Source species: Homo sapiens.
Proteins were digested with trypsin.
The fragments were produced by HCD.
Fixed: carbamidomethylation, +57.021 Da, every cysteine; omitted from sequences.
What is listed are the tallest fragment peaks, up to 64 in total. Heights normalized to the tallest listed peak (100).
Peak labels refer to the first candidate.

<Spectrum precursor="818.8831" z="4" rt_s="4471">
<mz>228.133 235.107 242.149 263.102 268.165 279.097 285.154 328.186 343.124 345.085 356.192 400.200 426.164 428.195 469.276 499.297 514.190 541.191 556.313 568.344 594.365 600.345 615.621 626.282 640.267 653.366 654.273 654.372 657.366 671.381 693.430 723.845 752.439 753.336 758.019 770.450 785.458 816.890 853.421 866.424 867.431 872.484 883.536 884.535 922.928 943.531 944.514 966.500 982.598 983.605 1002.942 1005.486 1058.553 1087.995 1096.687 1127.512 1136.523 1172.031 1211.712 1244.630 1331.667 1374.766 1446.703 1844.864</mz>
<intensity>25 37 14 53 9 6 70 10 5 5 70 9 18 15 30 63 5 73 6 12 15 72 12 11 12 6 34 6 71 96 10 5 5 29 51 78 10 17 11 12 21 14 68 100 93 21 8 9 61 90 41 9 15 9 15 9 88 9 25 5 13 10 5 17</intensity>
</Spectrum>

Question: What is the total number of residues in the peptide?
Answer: It contains 30 residues.

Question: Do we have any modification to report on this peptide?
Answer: Yes. The peptide carries the following: carbamylation on the N-terminus.

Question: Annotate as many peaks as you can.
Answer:
- y6+, 657.366
- y7+, 785.458
- y8+, 872.484
- y9+, 943.531
- y10+, 1058.553
- y11+, 1244.630
- y12+, 1331.667
- y13+, 1446.703
- y13++, 723.845
- y14++, 816.890
- y16+, 1844.864
- y16++, 922.928
- y16+++, 615.621
- y17++, 1002.942
- y19++, 1087.995
- y20++, 1136.523
- y20+++, 758.019
- y21++, 1172.031
- b2+, 228.133
- b3+, 285.154
- b4+, 356.192
- b5+, 469.276
- b6+, 568.344
- y20-H2O++, 1127.512
- internal LGA, 242.149
- internal PGL, 268.165
- internal LVD, 328.186
- internal PGLC, 428.195
- internal PDWD, 514.190

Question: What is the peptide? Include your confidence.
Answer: (carb)-ALGALVDSCAPGLCPDWDSWDASKPVTNAR - very strong
Probable co-eluting peptide: DFYDIVLVATPLNR, 2+, precursor 818.44. Ions: b2+ 263.102, b3+ 426.164, y4+ 499.297, b4+ 541.191, y5+ 600.345, b5+ 654.273, y6+ 671.381, y7+ 770.450, b7+ 866.424, y8+ 883.536, y9+ 982.598